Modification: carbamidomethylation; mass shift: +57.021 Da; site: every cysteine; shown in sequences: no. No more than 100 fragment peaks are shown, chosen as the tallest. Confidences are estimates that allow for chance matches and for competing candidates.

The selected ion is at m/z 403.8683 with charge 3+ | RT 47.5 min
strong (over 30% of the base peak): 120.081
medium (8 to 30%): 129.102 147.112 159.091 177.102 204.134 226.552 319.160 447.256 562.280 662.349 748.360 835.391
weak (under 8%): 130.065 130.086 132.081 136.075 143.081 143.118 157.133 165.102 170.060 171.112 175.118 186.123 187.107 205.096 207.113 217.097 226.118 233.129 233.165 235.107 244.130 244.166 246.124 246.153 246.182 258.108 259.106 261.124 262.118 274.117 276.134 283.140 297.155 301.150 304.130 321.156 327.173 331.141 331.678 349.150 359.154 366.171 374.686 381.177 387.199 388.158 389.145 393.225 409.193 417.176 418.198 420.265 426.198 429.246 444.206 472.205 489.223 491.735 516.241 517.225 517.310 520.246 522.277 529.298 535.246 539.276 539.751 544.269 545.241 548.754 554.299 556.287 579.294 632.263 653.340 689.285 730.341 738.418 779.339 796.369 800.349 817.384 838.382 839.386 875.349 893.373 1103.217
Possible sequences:
1) LGGFSWDKN(deam)GK | 99%
Formula: C55H80N14O17
Share of listed intensity explained: 68%
Precursor neutral mass: 1208.583 Da
Residues whose order the peaks leave open: none
Fragment assignments: 120.081 = imm. F, 129.102 = y_1-H2O, 130.086 = y_1-NH3, 143.118 = a_2, 147.112 = y_1, 159.091 = imm. W, 171.112 = b_2, 177.102 = int(GF-CO), 186.123 = y_2-H2O, 187.107 = y_2-NH3, 204.134 = y_2, 205.096 = int(GF), 207.113 = int(FS-CO), 217.097 = int(FS-H2O), 235.107 = int(FS), 244.130 = int(DK), 246.124 = int(SW-CO), 262.118 = int(GGF), 274.117 = int(SW), 301.150 = y_3-H2O, 319.160 = y_3, 349.150 = int(GGFS), 359.154 = int(DKN(deam)), 366.171 = y_6-NH3^2, 374.686 = y_6^2, 389.145 = int(SWD), 409.193 = y_7-H2O^2, 418.198 = y_7^2, 429.246 = y_4-H2O, 447.256 = y_4, 491.735 = y_8^2, 520.246 = y_9^2, 539.751 = y_10-H2O^2, 544.269 = y_5-H2O, 548.754 = y_10^2, 562.280 = y_5, 748.360 = y_6, 817.384 = y_7-H2O, 835.391 = y_7

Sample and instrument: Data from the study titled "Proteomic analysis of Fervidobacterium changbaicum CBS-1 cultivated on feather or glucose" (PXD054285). Source organism: Fervidobacterium changbaicum. Sample details: strain: CBS-1; genome: CP026721. The proteins were cleaved with trypsin. The spectra were recorded on Orbitrap Exploris 480.